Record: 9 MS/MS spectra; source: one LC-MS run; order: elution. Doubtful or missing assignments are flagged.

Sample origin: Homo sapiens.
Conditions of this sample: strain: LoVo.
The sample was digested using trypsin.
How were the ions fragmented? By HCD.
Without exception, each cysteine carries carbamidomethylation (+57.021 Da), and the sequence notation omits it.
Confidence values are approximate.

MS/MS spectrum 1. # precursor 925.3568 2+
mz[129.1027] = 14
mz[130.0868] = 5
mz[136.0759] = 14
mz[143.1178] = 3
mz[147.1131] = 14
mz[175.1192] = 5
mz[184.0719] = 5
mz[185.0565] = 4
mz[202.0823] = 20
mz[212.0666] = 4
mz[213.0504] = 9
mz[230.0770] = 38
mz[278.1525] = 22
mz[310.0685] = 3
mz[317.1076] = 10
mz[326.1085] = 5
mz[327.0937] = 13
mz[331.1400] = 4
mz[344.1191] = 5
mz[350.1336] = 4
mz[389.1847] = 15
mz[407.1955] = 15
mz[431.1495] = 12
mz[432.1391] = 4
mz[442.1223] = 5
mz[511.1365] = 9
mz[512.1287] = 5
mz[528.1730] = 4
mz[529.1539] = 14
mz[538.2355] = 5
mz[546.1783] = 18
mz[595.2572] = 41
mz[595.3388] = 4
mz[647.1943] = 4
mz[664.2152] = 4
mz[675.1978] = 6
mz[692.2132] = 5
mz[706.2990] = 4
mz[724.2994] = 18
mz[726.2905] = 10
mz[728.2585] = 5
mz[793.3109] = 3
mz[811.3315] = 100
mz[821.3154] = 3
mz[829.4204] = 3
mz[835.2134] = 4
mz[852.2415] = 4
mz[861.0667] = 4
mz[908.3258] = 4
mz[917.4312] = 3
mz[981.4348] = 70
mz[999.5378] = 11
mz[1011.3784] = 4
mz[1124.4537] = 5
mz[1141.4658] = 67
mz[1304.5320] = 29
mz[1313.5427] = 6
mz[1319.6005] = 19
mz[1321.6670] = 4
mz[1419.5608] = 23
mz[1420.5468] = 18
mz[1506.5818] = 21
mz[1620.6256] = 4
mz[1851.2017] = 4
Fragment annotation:
y1-H2O 129.1027
y1-NH3 130.0868
imm Y 136.0759
y1 147.1131
a2 202.0823
b2-H2O 212.0666
b2-NH3 213.0504
b2 230.0770
y2 278.1525
internal-DNS 317.1076
b3-H2O 326.1085
b3-NH3 327.0937
b3 344.1191
y3-H2O 389.1847
y3 407.1955
b4 431.1495
internal-DNSD 432.1391
b5-H2O 528.1730
b5-NH3 529.1539
y4 538.2355
b5 546.1783
y5 595.2572
b6-NH3 692.2132
y6 724.2994
y7 811.3315
b7-NH3 852.2415
y9 981.4348
y10 1141.4658
y11 1304.5320
y12 1419.5608
y13 1506.5818
y14 1620.6256
Rank 1: NDNSDYCGISEGMEMK [high]

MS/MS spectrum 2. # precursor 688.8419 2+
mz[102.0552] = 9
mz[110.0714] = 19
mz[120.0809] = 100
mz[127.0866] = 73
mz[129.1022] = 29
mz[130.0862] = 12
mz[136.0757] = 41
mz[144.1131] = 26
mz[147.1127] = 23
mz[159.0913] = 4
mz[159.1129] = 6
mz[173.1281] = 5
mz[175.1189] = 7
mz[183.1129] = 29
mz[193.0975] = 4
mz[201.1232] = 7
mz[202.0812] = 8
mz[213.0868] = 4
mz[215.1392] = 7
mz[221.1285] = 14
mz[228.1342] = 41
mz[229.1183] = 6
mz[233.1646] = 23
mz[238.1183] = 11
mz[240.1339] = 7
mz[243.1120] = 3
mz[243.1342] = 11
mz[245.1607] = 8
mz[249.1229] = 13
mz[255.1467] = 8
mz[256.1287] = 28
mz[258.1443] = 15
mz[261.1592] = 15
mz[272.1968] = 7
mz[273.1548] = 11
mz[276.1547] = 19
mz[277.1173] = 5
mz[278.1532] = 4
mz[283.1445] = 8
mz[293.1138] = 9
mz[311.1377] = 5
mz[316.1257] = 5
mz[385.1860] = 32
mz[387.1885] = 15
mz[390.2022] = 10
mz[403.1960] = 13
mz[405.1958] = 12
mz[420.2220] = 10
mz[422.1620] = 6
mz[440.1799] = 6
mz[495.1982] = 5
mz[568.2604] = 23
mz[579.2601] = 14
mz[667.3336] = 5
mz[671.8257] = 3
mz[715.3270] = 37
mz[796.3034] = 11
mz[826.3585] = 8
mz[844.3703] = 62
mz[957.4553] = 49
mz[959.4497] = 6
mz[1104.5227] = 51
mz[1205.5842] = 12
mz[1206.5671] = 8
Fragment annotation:
imm E 102.0552
imm F 120.0809
y1-H2O 129.1022
y1-NH3 130.0862
imm Y 136.0757
a1 144.1131
y1 147.1127
internal-LE-CO 215.1392
internal-TF-CO 221.1285
internal-FL-CO 233.1646
internal-LE 243.1342
a2 245.1607
internal-TF 249.1229
b2-H2O 255.1467
b2-NH3 256.1287
y2-H2O 258.1443
internal-FL 261.1592
b2 273.1548
y2 276.1547
internal-EF 277.1173
internal-FY-CO 283.1445
internal-YE 293.1138
internal-FY 311.1377
y3-H2O 387.1885
internal-FLE 390.2022
b3-NH3 403.1960
y3 405.1958
b3 420.2220
internal-EFY 440.1799
y4 568.2604
y5 715.3270
y6-H2O 826.3585
y6 844.3703
y7 957.4553
y8 1104.5227
Rank 1: [+43.0058]-KTFLEFYEEK [high]

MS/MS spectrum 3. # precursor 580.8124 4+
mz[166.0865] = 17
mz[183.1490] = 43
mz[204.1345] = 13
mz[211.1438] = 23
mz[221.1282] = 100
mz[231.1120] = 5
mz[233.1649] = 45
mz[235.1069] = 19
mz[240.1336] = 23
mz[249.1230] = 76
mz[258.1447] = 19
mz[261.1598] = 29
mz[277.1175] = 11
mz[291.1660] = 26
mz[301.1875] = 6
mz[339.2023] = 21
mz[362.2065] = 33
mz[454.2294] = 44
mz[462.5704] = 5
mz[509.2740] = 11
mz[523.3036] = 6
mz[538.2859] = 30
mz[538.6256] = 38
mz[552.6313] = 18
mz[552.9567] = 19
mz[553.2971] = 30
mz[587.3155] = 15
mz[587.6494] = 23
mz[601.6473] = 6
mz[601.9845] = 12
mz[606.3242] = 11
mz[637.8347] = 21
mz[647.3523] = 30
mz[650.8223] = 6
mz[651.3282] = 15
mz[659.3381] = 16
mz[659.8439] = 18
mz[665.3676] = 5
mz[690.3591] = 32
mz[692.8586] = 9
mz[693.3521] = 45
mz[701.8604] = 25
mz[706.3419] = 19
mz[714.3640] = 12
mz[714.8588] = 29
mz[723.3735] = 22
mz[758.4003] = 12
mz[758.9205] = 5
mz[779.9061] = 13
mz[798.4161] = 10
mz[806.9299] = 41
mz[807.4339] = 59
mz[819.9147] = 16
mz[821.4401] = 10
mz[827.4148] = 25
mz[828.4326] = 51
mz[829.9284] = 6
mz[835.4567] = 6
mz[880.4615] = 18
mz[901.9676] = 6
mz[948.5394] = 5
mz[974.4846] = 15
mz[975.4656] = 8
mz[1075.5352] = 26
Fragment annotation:
internal-PI-CO 183.1490
y2 204.1345
internal-PI 211.1438
internal-TF-CO 221.1282
internal-TF-H2O 231.1120
internal-FL-CO 233.1649
b3-H2O 240.1336
internal-TF 249.1230
b3 258.1447
internal-FL 261.1598
y3 291.1660
internal-PIQ 339.2023
internal-TFL 362.2065
y4 454.2294
internal-TFLF 509.2740
y14^3 552.6313
y5 553.2971
y15^3 601.6473
y15^3 13C 601.9845
b6-H2O 647.3523
y11-NH3^2 650.8223
y11^2 659.3381
y11^2 13C 659.8439
b6 665.3676
y6 690.3591
y12-H2O^2 714.3640
y12-NH3^2 714.8588
y12^2 723.3735
y13^2 779.9061
b14-H2O^2 806.9299
b14-NH3^2 807.4339
y14-NH3^2 819.9147
y7 827.4148
y14^2 828.4326
y15^2 901.9676
y8 974.4846
y9 1075.5352
Rank 1: GVTFLFPIQAK[+43.0058]TFHHVYSGK [medium]; or [+43.0058]-GVTFLFPIQAKTFHHVYSGK [very low]

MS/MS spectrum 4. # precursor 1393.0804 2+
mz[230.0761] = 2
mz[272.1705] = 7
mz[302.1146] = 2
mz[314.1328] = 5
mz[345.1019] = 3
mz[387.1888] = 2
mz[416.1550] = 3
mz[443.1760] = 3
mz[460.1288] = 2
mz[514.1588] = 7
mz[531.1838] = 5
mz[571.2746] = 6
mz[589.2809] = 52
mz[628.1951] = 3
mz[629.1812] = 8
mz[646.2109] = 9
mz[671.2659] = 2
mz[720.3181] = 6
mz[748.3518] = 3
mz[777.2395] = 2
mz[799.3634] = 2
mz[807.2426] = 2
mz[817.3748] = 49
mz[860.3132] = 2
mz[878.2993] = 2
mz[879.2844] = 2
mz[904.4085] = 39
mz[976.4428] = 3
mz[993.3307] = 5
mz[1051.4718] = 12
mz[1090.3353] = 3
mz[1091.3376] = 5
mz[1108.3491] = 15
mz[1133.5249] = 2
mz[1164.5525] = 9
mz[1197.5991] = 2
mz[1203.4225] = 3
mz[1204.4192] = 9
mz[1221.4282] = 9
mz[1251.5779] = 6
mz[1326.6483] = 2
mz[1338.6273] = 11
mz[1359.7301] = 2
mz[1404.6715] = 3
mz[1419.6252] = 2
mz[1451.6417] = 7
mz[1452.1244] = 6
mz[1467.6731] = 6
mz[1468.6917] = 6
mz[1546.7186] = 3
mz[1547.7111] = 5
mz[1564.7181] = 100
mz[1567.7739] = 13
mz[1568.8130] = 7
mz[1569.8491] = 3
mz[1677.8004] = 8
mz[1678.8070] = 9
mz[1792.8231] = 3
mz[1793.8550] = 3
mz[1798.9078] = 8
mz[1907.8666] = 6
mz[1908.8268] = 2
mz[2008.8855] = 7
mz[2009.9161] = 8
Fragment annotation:
internal-DN 230.0761
b2 302.1146
internal-PES 314.1328
internal-DND 345.1019
y3-H2O 387.1888
b3 416.1550
internal-PSEE 443.1760
internal-DNDD 460.1288
b4-NH3 514.1588
b4 531.1838
y5-H2O 571.2746
y5 589.2809
b5-H2O 628.1951
b5-NH3 629.1812
b5 646.2109
internal-PMPSEE 671.2659
y6 720.3181
b6 777.2395
y7-H2O 799.3634
y7 817.3748
b7 878.2993
y8 904.4085
b8 993.3307
y9 1051.4718
b9-H2O 1090.3353
b9-NH3 1091.3376
b9 1108.3491
y10 1164.5525
b10-H2O 1203.4225
b10-NH3 1204.4192
b10 1221.4282
y11 1251.5779
y12 1338.6273
y13 1467.6731
y14-H2O 1546.7186
y14-NH3 1547.7111
y14 1564.7181
y15 1677.8004
y15 13C 1678.8070
y16 1792.8231
y17 1907.8666
y18 2008.8855
Rank 1: WDNDDMTDDIPESSLFSPMPSEEK [high]

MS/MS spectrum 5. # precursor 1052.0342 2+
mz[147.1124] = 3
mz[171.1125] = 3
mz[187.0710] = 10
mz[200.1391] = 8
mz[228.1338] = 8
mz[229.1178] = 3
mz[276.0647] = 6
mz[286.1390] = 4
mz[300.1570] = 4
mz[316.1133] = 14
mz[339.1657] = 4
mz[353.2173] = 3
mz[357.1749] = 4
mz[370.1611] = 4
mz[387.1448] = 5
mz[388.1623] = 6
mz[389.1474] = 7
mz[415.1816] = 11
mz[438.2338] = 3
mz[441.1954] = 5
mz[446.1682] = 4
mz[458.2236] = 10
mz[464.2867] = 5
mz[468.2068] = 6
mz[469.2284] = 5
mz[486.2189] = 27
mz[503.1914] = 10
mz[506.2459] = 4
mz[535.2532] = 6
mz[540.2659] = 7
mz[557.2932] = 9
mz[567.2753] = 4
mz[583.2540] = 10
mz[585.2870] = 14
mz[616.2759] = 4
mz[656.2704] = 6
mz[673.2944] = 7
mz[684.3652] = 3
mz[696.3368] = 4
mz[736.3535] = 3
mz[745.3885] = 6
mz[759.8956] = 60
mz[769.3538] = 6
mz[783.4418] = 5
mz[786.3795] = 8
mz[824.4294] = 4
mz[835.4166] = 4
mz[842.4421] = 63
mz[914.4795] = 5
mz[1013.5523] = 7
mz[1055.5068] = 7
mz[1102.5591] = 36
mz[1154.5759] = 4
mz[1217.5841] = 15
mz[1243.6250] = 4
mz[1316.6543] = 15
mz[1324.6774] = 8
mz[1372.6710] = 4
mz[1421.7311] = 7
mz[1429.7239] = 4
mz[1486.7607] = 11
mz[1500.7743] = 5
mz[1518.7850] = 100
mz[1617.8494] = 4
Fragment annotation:
y1 147.1124
internal-VA 171.1125
b2 187.0710
internal-EV 229.1178
internal-EVA 300.1570
b3 316.1133
b4 415.1816
a5 458.2236
internal-PPGLV 464.2867
b5-H2O 468.2068
b5 486.2189
y4 506.2459
a6 557.2932
b6-H2O 567.2753
b6 585.2870
y6 736.3535
y14^2 759.8956
y7 835.4166
y9 1055.5068
y10 1154.5759
y12 1324.6774
y13 1421.7311
y14-H2O 1500.7743
y14 1518.7850
y15 1617.8494
Rank 1: GEEVAVPPGLVGYVMVTEEK [high]
Apparently also in the isolation window: NLCDLGIVDPYPPLCDIK (2+), giving b2 228.1338, b3 388.1623, b4 503.1914, y4 535.2532, b5 616.2759, b6 673.2944, y6 745.3885, b7 786.3795, y7 842.4421, y9 1102.5591, y10 1217.5841, y11 1316.6543, y13 1486.7607

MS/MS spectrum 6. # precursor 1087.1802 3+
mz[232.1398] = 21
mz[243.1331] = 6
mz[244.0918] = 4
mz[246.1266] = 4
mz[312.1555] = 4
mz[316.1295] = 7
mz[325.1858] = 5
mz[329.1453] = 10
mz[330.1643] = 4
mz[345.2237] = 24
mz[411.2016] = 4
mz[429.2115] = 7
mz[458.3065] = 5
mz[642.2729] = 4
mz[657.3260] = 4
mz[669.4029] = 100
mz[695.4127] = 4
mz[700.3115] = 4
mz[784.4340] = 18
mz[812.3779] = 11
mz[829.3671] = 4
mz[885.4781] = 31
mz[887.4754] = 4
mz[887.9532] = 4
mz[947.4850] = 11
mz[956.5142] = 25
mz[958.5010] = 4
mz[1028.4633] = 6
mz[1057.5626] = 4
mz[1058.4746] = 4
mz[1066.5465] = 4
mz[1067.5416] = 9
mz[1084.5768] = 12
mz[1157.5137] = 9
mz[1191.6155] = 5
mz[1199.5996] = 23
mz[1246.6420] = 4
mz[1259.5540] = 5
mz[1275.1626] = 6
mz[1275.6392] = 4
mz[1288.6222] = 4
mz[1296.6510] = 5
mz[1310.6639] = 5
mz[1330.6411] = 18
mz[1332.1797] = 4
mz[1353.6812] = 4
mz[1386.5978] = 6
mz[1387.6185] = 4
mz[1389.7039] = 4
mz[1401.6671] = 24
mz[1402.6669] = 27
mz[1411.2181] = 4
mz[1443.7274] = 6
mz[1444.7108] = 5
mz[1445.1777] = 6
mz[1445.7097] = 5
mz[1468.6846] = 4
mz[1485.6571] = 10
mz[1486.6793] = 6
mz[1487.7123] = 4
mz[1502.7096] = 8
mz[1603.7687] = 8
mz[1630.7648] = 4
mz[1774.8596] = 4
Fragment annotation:
y2 232.1398
internal-DQ 244.0918
internal-LSE-H2O 312.1555
internal-PNI 325.1858
b3 329.1453
internal-LSE 330.1643
y3 345.2237
y4 458.3065
b6 642.2729
y6 669.4029
y7 784.4340
b8 812.3779
y8 885.4781
y9 956.5142
b10 1028.4633
y10-NH3 1067.5416
y10 1084.5768
y11 1199.5996
y12 1330.6411
b13 1386.5978
y13 1443.7274
b14 1485.6571
y14 1603.7687
y15 1774.8596
Rank 1: AQEPESGLSEETQVK[+43.0058]CLMDQATDPNILGR [high]

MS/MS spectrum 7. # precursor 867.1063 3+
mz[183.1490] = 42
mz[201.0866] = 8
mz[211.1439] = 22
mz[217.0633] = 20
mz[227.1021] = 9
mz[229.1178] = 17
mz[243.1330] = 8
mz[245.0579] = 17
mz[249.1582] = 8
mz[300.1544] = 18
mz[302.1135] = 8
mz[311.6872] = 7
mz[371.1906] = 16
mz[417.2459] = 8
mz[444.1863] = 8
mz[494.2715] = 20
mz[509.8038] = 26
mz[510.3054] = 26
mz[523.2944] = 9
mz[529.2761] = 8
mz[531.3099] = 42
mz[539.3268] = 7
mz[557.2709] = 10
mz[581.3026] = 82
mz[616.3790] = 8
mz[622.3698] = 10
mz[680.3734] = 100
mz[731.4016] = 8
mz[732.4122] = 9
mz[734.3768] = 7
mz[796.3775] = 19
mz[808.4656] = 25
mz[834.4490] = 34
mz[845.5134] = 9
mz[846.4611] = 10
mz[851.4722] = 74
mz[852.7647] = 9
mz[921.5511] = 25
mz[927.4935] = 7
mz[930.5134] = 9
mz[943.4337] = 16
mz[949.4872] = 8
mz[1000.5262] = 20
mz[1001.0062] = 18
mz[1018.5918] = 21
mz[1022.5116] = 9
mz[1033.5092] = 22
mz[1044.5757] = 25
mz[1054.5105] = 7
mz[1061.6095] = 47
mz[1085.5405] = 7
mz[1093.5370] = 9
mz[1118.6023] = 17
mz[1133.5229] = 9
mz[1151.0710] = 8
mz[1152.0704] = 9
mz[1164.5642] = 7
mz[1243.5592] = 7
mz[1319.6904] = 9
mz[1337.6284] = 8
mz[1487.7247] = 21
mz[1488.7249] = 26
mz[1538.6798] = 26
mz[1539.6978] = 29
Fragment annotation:
internal-PI-CO 183.1490
internal-PI 211.1439
internal-ID 229.1178
internal-AID 300.1544
internal-DW 302.1135
b4 371.1906
y4 494.2715
a5 529.2761
y9^2 531.3099
b5 557.2709
y5 581.3026
y6 680.3734
y7-NH3 834.4490
y7 851.4722
y9-NH3 1044.5757
y9 1061.6095
b10 1133.5229
b14 1538.6798
Rank 1: AAIDWFDGKEFSGNPIK[+43.0058]VSFATR [fairly high]; or [+43.0058]-AAIDWFDGKEFSGNPIKVSFATR [very low]

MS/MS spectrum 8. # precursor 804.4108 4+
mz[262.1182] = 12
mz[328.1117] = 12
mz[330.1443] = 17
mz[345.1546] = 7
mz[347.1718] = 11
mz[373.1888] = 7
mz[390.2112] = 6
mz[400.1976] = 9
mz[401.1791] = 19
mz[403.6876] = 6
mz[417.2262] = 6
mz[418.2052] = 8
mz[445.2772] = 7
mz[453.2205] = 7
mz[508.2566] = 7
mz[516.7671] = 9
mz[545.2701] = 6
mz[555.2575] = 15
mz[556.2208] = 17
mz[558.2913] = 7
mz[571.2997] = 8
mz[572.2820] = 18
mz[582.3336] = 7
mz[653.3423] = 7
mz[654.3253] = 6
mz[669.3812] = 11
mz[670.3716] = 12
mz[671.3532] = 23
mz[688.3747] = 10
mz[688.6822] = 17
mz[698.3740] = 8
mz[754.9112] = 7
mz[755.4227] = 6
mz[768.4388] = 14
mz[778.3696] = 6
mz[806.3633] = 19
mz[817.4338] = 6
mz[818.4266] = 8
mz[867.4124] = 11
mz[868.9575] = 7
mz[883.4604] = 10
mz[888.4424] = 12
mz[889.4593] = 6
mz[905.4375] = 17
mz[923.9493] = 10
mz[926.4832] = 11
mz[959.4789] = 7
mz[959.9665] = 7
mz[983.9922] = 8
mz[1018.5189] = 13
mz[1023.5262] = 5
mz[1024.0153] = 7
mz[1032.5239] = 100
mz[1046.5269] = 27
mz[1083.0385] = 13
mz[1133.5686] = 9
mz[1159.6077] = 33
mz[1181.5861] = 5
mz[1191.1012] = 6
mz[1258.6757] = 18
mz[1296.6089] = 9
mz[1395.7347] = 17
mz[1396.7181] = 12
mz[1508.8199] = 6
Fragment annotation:
internal-FN 262.1182
internal-PDD 328.1117
b3-NH3 330.1443
b3 347.1718
a4 390.2112
b4-H2O 400.1976
b4-NH3 401.1791
b4 418.2052
y4 445.2772
b9-H2O^2 516.7671
internal-PDDLD 556.2208
b5-H2O 571.2997
b5-NH3 572.2820
y5 582.3336
b6-H2O 670.3716
b6-NH3 671.3532
b6 688.3747
y18^3 688.6822
y12^2 698.3740
y13^2 754.9112
y7 768.4388
b7-H2O 817.4338
b7-NH3 818.4266
y15^2 868.9575
y8 883.4604
y16^2 926.4832
y17^2 983.9922
y18-NH3^2 1024.0153
y18^2 1032.5239
y9 1046.5269
y19^2 1083.0385
y20^2 1133.5686
y10 1159.6077
y21-H2O^2 1181.5861
y11 1258.6757
y12 1395.7347
y13 1508.8199
Rank 1: QAFAK[+43.0058]VFNTTPDDLDLHVIYDVSHNIAK [fairly high]

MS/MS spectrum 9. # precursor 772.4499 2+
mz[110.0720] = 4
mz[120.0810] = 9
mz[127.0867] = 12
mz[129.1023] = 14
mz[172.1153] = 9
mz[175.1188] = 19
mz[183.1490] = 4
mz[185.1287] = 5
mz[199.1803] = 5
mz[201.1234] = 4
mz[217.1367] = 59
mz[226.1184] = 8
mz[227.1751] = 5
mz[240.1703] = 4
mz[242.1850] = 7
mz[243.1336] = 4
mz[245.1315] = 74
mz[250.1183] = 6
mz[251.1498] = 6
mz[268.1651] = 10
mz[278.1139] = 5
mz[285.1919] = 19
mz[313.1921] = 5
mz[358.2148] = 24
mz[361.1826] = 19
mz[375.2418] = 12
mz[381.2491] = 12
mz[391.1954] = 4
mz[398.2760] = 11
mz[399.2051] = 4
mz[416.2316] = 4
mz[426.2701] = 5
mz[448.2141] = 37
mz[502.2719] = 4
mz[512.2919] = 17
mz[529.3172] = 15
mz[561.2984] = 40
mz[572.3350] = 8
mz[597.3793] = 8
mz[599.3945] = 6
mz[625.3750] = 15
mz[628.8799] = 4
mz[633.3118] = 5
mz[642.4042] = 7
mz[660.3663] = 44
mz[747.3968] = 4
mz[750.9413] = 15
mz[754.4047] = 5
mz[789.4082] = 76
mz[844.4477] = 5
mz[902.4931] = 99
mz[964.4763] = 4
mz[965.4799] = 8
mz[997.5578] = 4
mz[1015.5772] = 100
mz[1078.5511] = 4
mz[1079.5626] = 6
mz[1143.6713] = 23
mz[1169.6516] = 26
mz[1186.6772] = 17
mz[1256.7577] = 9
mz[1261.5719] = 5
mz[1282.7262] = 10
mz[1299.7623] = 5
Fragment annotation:
y1 175.1188
internal-LI-CO 199.1803
internal-LS 201.1234
a2 217.1367
internal-LI 227.1751
internal-LE 243.1336
b2 245.1315
internal-IK[+43.0058] 285.1919
b3 358.2148
y3 361.1826
internal-LIK[+43.0058] 398.2760
y4 448.2141
b4-NH3 512.2919
b4 529.3172
y5 561.2984
b5-NH3 625.3750
b5 642.4042
y6 660.3663
y7 789.4082
y8 902.4931
y9-H2O 997.5578
y9 1015.5772
y10-NH3 1169.6516
y10 1186.6772
y11-NH3 1282.7262
y11 1299.7623
Rank 1: MLIK[+43.0058]LLEVLSGER [fairly high]